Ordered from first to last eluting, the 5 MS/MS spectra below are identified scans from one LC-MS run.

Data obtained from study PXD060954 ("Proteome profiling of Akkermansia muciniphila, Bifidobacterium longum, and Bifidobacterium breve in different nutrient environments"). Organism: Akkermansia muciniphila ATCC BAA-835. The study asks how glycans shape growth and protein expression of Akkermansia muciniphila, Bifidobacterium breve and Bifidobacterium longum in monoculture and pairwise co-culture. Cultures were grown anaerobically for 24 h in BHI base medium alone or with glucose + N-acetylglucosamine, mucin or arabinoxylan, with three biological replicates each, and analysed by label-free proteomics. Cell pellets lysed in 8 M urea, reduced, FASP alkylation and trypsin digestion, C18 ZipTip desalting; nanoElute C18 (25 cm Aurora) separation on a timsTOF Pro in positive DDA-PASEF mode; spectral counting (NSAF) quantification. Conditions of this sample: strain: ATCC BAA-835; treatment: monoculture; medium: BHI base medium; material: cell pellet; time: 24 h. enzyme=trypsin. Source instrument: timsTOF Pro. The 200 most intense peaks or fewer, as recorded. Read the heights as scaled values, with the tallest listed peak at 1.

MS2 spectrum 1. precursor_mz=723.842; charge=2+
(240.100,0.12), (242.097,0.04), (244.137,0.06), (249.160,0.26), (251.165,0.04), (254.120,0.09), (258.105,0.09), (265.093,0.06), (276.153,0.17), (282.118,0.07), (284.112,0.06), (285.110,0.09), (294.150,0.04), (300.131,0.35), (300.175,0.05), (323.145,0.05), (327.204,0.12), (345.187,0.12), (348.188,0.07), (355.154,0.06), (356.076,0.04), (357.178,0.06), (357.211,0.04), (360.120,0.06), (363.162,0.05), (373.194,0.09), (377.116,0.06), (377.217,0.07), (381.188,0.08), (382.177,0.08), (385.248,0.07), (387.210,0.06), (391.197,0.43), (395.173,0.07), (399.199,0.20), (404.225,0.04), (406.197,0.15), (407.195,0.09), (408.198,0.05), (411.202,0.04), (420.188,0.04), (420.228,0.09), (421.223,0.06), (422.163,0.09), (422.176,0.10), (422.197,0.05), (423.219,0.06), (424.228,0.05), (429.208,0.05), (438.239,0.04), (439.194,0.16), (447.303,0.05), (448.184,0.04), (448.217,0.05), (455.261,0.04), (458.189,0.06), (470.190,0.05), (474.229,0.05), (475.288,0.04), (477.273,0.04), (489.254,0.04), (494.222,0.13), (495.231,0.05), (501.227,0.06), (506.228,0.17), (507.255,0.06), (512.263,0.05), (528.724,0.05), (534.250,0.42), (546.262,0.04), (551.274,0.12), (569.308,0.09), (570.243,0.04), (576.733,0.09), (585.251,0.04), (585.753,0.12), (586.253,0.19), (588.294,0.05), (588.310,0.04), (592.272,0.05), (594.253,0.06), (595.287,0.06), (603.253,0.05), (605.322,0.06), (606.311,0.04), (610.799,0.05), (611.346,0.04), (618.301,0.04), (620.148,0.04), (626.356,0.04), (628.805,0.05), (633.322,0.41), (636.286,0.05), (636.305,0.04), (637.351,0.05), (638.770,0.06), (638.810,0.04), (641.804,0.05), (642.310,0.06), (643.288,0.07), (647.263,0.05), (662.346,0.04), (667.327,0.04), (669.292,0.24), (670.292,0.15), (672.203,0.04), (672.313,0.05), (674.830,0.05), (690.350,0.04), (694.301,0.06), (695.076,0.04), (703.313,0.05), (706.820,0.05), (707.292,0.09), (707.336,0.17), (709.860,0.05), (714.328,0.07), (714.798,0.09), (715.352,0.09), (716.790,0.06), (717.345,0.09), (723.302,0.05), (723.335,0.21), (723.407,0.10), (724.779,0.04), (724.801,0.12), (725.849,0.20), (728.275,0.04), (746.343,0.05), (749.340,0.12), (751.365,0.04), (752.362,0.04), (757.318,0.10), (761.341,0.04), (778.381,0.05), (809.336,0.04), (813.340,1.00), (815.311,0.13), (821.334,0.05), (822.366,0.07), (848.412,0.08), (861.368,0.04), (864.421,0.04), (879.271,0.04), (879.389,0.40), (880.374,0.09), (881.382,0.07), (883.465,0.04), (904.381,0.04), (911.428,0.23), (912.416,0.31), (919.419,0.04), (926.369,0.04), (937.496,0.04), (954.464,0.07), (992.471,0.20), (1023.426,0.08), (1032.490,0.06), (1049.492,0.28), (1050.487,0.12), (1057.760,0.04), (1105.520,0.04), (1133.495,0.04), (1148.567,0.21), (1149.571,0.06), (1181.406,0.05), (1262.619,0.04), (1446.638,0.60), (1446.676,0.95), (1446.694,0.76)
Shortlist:
  YIEQVGSYDPM[Oxidation]K picked at isotope +1	fairly high, 85%
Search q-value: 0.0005
Protein match: Small ribosomal subunit protein bS16 (rpsP, B2UMG5)
Ion assignments: y7 at 813.34, y3 at 391.20, b4 at 534.25, b5 at 633.32, y8 at 912.42, a2 at 249.16, y5 at 669.29, prec^2+ at 723.34, y4 at 506.23, b3 at 406.20, y5 13C at 670.29, y3-CH4SO at 327.20, y10^2+ 13C at 585.75, int(VGSY) at 407.20, y8-CH4SO at 848.41, prec-H2O^2+ at 714.33, int(EQV) at 357.18, y11^2+ 13C at 642.31, int(DPM[Oxidation]) at 360.12, y11^2+ at 641.80, int(VGSY) 13C at 408.20, b6 at 690.35, y10-CH4SO at 1105.52, y10^2+ at 585.25, y2 at 294.15

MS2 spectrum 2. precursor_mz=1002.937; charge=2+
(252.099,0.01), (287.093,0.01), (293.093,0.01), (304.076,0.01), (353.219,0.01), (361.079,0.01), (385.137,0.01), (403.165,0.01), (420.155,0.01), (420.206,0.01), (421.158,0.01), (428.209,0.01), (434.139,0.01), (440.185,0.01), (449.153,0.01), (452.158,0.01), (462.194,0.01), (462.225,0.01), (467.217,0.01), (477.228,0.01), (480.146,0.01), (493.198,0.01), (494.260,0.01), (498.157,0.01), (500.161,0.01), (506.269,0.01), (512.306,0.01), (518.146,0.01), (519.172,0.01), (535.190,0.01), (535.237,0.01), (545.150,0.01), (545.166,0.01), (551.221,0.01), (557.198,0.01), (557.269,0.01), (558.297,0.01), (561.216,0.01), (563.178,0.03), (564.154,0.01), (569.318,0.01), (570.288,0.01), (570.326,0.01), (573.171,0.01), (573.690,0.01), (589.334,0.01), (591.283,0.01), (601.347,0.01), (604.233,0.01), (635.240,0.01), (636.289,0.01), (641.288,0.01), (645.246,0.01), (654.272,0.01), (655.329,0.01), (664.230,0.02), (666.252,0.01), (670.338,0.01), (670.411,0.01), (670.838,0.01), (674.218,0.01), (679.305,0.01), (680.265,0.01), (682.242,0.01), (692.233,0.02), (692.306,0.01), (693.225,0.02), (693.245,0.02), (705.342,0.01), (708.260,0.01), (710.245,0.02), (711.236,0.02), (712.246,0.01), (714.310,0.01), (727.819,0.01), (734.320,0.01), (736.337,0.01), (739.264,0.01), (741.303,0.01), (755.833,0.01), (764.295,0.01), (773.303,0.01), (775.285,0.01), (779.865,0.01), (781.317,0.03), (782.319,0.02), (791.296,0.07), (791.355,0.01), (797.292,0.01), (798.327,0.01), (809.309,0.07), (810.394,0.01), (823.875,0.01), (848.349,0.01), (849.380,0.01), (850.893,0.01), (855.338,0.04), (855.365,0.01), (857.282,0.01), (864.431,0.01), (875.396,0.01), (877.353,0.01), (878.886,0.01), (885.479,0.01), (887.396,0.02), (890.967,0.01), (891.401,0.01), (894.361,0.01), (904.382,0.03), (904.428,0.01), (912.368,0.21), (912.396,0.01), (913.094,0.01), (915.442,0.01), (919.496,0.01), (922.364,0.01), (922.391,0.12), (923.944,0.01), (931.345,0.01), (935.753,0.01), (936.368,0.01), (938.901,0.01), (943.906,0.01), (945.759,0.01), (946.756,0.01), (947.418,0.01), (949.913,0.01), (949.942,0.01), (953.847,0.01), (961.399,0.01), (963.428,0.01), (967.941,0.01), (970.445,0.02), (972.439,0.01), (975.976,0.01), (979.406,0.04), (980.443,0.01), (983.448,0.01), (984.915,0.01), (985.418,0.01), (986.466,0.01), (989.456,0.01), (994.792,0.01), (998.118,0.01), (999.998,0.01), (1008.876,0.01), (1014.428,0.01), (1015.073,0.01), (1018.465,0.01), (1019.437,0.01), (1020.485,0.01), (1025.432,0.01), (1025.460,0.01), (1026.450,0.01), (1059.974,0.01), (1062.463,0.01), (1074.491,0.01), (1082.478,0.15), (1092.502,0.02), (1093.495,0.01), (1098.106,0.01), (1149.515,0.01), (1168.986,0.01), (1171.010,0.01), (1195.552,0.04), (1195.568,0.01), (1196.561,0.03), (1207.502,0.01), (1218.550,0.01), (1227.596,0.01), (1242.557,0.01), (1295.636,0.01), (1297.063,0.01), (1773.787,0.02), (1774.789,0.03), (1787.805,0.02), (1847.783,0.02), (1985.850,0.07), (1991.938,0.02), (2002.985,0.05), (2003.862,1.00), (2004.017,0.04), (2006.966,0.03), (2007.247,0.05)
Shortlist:
  ETGC[Carbamidomethyl]DFVIGLGGGSSM[Oxidation]DSAK picked at isotope +1	high, 99%
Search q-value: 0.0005
Protein match: Iron-containing alcohol dehydrogenase (Amuc_1911, B2UNK9)
Ion assignments: prec at 2003.86, y10 at 912.37, y12 at 1082.48, b8 at 922.39, b7 at 809.31, b7-H2O at 791.30, b9 at 979.41, y9 at 855.34, y13 at 1195.55, b8-H2O at 904.38, y13 13C at 1196.56, y8-NH3 at 781.32, y18 13C at 1774.79, b5 at 563.18, y18 at 1773.79, b6 at 710.25, y18^2+ at 887.40, b10 at 1092.50, b6-H2O at 692.23, y8-NH3 13C at 782.32, b5-H2O at 545.17, y6 at 654.27, a6 at 682.24, y4 at 420.21, b9-H2O at 961.40, y8 at 798.33, b11 at 1149.52, b10-H2O at 1074.49, y7 at 741.30, y11 at 1025.46, y18-NH3^2+ at 878.89, y10-H2O at 894.36

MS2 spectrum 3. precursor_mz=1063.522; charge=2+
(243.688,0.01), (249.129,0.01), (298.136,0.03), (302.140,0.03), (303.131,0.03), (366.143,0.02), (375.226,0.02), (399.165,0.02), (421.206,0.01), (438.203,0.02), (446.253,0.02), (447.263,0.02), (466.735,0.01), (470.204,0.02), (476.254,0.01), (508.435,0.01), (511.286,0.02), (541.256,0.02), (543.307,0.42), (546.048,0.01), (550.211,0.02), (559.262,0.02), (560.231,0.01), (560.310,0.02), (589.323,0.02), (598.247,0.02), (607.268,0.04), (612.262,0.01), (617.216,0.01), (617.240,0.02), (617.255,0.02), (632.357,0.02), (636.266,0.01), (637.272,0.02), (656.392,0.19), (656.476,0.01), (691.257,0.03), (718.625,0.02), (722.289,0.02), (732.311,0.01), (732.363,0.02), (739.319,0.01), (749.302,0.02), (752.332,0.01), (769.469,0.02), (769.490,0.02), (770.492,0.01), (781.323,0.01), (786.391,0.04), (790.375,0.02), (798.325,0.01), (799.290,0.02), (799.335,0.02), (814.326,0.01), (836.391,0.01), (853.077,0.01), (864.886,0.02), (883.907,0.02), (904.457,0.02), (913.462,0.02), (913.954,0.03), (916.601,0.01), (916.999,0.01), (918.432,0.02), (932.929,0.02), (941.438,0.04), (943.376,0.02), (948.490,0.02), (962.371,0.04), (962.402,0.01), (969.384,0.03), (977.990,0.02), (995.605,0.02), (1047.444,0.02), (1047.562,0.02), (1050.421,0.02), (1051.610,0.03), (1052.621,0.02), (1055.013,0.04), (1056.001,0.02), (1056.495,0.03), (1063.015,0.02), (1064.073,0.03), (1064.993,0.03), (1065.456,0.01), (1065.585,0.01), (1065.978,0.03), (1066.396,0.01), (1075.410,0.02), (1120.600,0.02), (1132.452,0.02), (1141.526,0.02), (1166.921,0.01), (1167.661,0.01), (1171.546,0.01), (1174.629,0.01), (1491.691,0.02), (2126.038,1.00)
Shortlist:
  TAEFGEYYNGPQILPAEVK	high, 99%
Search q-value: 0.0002
Protein match: Ketol-acid reductoisomerase (NADP(+)) (ilvC, B2URB8)
Termini: one end was not made by the enzyme
Ion assignments: prec at 2126.04, y5 at 543.31, y6 at 656.39, prec-NH3^2+ at 1055.01, y10 at 1051.61, b3 at 302.14, int(PAE) at 298.14, y3 at 375.23, b6-H2O at 617.26, y16-NH3^2+ at 904.46, b8-H2O at 943.38, b10 at 1132.45, y4 at 446.25, y10 13C at 1052.62, y7 at 769.49, b9 at 1075.41, b7 at 798.33, y7 13C at 770.49

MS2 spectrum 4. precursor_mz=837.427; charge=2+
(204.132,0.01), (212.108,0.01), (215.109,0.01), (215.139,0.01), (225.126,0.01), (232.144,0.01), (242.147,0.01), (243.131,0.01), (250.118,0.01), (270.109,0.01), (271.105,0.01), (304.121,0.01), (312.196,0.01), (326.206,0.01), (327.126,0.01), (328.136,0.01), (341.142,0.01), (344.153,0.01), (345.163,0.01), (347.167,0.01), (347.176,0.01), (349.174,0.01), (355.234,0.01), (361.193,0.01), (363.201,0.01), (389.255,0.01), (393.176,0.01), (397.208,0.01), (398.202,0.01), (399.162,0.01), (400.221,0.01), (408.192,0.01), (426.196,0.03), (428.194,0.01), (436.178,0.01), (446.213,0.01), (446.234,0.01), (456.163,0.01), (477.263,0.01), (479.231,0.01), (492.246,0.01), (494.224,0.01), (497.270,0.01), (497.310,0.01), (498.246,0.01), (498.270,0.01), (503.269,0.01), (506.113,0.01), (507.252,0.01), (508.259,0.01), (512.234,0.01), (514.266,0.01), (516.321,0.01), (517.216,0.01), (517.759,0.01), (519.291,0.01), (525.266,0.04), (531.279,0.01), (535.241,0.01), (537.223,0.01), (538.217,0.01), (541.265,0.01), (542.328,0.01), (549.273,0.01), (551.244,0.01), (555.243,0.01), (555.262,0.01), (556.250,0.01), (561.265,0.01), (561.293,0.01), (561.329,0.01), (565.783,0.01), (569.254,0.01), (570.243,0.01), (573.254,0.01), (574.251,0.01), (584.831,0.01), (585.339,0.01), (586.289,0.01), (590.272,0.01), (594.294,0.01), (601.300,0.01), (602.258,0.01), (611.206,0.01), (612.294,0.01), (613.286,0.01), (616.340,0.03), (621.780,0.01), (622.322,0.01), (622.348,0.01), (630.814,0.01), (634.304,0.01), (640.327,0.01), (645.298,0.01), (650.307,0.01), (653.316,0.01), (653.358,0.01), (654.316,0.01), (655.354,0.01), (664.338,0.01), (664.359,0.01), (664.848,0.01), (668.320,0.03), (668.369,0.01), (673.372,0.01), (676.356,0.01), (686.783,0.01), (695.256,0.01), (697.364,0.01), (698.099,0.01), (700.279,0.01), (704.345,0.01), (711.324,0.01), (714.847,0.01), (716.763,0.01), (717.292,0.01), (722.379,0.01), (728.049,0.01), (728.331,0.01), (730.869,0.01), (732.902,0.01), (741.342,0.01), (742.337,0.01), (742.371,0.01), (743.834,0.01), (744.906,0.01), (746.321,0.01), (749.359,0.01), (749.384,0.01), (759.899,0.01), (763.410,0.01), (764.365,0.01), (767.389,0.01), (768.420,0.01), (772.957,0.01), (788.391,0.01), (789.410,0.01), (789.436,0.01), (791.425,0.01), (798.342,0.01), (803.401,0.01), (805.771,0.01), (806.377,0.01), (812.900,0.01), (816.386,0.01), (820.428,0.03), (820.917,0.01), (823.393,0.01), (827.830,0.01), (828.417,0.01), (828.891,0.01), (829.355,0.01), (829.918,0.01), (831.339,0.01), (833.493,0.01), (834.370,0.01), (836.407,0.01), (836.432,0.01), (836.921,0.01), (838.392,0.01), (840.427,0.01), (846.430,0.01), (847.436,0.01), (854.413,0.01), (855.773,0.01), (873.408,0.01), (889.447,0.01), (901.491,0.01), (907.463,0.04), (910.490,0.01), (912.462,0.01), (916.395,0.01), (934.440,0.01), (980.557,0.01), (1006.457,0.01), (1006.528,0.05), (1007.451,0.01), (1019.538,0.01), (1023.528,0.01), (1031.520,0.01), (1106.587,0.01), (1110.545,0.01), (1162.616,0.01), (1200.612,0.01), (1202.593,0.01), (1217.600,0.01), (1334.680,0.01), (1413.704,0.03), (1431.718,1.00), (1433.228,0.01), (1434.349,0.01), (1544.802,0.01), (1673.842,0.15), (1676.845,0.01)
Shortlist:
  EIPGDGVVSGFGLVDGR	fairly high, 90%
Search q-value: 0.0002
Protein match: Carboxyl transferase (Amuc_0201, B2UM96)
Ion assignments: y15 at 1431.72, prec at 1673.84, y10 at 1006.53, y9 at 907.46, int(PGDGVV) at 525.27, y15-H2O at 1413.70, y8 at 820.43, b7 at 668.32, int(PGDGV) at 426.20, y6 at 616.34, b7-H2O at 650.31, b8 at 767.39, prec-H2O^2+ at 828.42, a2 at 215.14, y16 at 1544.80, int(PGD) at 270.11, b2 at 243.13, b6-H2O at 551.24, y7 at 763.41, y3 at 347.17, y12 at 1162.62, y4 at 446.23, b8-H2O at 749.38, a7 at 640.33, b5 at 512.23, y8-NH3 at 803.40, y13-NH3^2+ at 630.81, b4 at 397.21, b6 at 569.25, b5-H2O at 494.22, y9-H2O at 889.45

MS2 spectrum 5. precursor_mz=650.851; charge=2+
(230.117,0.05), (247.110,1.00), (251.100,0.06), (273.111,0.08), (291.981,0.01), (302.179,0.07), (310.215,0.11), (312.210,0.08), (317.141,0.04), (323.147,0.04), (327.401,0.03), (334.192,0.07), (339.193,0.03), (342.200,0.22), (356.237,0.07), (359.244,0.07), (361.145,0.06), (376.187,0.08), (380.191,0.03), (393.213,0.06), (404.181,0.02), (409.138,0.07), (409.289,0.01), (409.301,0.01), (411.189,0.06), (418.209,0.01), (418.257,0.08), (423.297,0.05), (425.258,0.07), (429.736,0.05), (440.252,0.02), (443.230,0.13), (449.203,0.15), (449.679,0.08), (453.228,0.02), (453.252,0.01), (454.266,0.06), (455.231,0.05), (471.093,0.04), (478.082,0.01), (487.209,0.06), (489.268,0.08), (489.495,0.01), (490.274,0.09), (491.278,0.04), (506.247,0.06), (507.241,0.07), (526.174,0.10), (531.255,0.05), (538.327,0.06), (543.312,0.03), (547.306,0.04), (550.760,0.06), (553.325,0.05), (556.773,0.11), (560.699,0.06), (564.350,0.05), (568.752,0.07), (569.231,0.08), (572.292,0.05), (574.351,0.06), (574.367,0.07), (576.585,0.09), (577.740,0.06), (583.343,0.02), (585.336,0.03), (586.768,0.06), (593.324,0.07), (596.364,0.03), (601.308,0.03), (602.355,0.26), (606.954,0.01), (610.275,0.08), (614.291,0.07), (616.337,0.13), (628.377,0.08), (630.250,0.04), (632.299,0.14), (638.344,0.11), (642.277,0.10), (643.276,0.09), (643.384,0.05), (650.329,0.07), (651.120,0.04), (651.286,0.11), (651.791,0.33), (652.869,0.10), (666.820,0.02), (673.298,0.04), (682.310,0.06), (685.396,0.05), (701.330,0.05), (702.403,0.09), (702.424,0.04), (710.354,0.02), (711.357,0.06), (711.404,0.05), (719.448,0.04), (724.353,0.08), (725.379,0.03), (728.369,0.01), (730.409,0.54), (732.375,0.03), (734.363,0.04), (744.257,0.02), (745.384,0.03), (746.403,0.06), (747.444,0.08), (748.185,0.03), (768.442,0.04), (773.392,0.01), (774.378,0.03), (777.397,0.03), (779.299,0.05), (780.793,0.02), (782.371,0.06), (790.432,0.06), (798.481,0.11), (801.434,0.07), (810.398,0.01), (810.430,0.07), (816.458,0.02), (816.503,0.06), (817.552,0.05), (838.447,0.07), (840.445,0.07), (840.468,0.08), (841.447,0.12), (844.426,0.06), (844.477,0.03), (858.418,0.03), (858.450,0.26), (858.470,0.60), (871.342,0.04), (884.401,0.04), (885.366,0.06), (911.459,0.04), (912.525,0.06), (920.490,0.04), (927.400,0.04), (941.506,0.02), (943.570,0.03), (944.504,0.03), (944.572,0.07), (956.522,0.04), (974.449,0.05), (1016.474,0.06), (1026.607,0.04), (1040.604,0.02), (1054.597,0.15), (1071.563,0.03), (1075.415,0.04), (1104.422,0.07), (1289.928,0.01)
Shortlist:
  LLDFLQQPVPM	high, 99%
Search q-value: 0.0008
Protein match: Metal dependent phosphohydrolase (Amuc_0937, B2UQN4)
Termini: one end was not made by the enzyme
Ion assignments: y2 at 247.11, b7 at 858.47, b6 at 730.41, b5 at 602.36, b3 at 342.20, b9 at 1054.60, y4 at 443.23, b7-NH3 at 841.45, b7-H2O at 840.47, int(LDF) at 376.19, b4 at 489.27